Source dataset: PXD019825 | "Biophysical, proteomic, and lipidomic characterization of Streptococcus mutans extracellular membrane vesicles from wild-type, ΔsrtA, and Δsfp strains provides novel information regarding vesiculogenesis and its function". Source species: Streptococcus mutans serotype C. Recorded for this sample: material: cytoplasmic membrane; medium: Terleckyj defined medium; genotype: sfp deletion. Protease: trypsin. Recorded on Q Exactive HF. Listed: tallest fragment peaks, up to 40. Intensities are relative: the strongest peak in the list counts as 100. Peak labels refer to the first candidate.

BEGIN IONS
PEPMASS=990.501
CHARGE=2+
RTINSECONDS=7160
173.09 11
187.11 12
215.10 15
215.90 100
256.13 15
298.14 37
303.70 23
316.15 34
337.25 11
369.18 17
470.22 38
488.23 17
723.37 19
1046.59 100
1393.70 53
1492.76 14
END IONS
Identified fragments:
- 723.37: y7
- 1046.59: y10
- 1393.70: y13
- 1492.76: y14
- 215.10: b2
- 316.15: b3
- 488.23: b5
- 298.14: b3-H2O
- 369.18: b4-H2O
- 470.22: b5-H2O
- 187.11: a2
- 173.09: internal TA
Peptide call: DVTATVDTMPLIASSIMSK (confidence 0.90)
Matched intensity: 71%; Backbone bonds with an ion: 6 of 18; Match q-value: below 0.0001; Protein: Pyrimidine-nucleoside phosphorylase (pdp, Q8DU33); Residues: 169-187